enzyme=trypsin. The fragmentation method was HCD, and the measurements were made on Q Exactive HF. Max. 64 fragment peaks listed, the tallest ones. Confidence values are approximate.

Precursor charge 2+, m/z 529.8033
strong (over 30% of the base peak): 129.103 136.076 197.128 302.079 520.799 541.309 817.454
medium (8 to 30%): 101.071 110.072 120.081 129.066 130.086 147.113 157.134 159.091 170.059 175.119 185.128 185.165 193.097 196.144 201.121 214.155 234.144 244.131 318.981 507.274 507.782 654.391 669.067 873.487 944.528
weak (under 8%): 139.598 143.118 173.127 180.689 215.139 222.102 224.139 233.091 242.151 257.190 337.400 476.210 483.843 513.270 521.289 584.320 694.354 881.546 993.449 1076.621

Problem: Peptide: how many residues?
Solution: The peptide has 9 residues.

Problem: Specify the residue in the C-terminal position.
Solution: K = lysine.

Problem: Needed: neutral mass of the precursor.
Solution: Taking the proton mass 1.00728 off the m/z and then multiplying by 2 gives 1057.592 Da.

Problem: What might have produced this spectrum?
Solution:
1. QIYLGHLSK	high

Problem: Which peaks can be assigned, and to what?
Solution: [(101.071, "a1"), (110.072, "imm H"), (129.103, "y1-H2O"), (130.086, "y1-NH3"), (136.076, "imm Y"), (147.113, "y1"), (173.127, "int LS-CO"), (201.121, "int LS"), (214.155, "a2"), (224.139, "b2-H2O"), (234.144, "y2"), (242.151, "b2"), (520.799, "precursor-H2O^2"), (521.289, "precursor-NH3^2"), (541.309, "y5"), (654.391, "y6"), (817.454, "y7")]